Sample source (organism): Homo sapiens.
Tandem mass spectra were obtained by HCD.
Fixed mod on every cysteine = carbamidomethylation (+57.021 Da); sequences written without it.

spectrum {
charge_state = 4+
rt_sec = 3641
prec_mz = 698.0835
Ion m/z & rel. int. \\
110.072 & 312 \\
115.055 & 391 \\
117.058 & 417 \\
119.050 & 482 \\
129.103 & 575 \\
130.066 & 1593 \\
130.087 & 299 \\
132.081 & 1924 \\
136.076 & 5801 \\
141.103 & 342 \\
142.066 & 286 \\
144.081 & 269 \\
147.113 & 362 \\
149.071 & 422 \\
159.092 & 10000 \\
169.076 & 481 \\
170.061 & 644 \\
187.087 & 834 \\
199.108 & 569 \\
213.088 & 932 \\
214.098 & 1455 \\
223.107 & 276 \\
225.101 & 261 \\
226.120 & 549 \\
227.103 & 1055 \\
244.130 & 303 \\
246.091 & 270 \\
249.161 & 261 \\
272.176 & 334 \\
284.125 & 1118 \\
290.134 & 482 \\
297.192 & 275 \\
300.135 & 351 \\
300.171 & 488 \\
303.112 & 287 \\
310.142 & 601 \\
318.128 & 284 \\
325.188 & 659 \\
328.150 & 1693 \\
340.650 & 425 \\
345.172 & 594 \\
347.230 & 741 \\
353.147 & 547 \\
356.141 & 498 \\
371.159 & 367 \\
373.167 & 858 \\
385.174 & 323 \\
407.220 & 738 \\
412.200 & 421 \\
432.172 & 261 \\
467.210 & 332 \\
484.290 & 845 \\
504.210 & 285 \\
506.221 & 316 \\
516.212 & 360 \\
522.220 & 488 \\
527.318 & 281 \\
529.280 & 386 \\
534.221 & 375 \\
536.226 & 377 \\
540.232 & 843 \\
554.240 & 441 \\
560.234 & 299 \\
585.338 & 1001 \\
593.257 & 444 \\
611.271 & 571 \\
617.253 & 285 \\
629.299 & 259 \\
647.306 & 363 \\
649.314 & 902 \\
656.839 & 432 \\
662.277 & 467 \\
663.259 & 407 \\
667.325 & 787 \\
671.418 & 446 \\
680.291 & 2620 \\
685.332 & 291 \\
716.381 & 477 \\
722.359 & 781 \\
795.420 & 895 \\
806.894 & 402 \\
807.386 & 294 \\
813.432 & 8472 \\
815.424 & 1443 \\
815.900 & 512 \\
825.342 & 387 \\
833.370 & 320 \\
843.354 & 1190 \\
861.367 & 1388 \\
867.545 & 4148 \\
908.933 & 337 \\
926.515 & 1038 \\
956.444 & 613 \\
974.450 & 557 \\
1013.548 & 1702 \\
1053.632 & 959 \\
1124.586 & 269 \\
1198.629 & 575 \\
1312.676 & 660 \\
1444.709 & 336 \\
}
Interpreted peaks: y1 +K = 147.113 | y3 +SL = 347.230 | y4 +H = 484.290 | y5 +T = 585.338 | y6 +M = 716.381 | y7 +P = 813.432 | y7^2 = 407.220 | y8 +L = 926.515 | y9 +S = 1013.548 | y11 +GQ = 1198.629 | y12 +N = 1312.676 | y12^2 = 656.839 | y13^2 +M = 722.359 | b2 +PE = 227.103 | b3 +T = 328.150 | b5 +PD = 540.232 | b6 +A = 611.271 | b8 +SY = 861.367 | b9 +L = 974.450 | y1-H2O = 129.103 | y1-NH3 = 130.087 | y7-H2O = 795.420 | y10-NH3 = 1124.586 | y14-NH3^2 = 806.894 | b3-H2O = 310.142 | b5-H2O = 522.220 | b6-H2O = 593.257 | b7-H2O = 680.291 | b8-H2O = 843.354 | b9-H2O = 956.444 | a2 = 199.108 | a8 = 833.370 | internal-PD = 213.088 | internal-HS = 225.101 | internal-MN = 246.091 | internal-LW-CO = 272.176 | internal-PDA = 284.125 | internal-WM-CO = 290.134 | internal-LW = 300.171 | internal-MNG = 303.112 | internal-WM = 318.128 | internal-WW-CO = 345.172 | internal-PDAS = 371.159 | internal-WW = 373.167 | internal-TPDA = 385.174 | internal-WMN = 432.172 | internal-PMTH = 467.210 | internal-WWM = 504.210 | internal-PDASY = 534.221 | internal-PMTHS = 554.240 | internal-PDASYL = 647.306 | internal-YLWW = 649.314 | internal-PMTHSL = 667.325 | Imm-H = 110.072 | Imm-Y = 136.076 | Imm-W = 159.092
Possible identities: {"PETPDASYLWWMNGQSLPMTHSLK": "near certain, 99%"}
Theoretical neutral mass: 2788.2989 Da | Mass error: +2.1 ppm | Matched intensity: 69% | Protein match: Pregnancy-specific beta-1-glycoprotein 1 (PSG1, P11464) | Position in protein: 171-194 | Stretches of unproven order: P1-E2, P4-D5, S7-Y8, G14-Q15, S22-L23